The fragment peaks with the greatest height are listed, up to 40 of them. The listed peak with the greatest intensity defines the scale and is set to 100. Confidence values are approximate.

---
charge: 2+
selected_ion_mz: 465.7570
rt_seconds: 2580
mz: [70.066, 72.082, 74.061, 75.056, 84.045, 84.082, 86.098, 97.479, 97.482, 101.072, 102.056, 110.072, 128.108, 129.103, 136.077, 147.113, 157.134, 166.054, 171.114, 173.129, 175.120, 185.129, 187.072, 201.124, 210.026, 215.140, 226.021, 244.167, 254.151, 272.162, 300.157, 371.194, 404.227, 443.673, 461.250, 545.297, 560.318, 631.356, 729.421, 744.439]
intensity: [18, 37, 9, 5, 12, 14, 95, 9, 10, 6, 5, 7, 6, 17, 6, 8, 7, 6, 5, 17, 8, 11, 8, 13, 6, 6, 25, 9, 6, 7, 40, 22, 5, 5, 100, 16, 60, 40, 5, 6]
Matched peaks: y1 +R at 175.120 | y4 +AAS at 404.227 | y5 +G at 461.250 | y6 +V at 560.318 | y7 +A at 631.356 | y8 +L at 744.439 | b2 +AD at 187.072 | b3 +L at 300.157 | b4 +A at 371.194 | a3 at 272.162 | internal-LA-CO at 157.134 | internal-AV at 171.114 | internal-LA at 185.129 | V immonium at 72.082 | L/I immonium at 86.098
Peptide call: ADLAVGAASR
Certainty: very high
Next best: -
Modifications: none
Calculated monoisotopic mass: 929.4930 Da
Mass error: +6.9 ppm
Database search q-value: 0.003
Neutral mass: 929.499 Da

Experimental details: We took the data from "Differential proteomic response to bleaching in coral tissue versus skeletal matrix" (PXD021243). Sample conditions: organism: Montipora capitata; material: skeletal matrix; treatment: non-bleached. Digested with trypsin. Spectra were acquired by HCD fragmentation; the instrument was Q Exactive.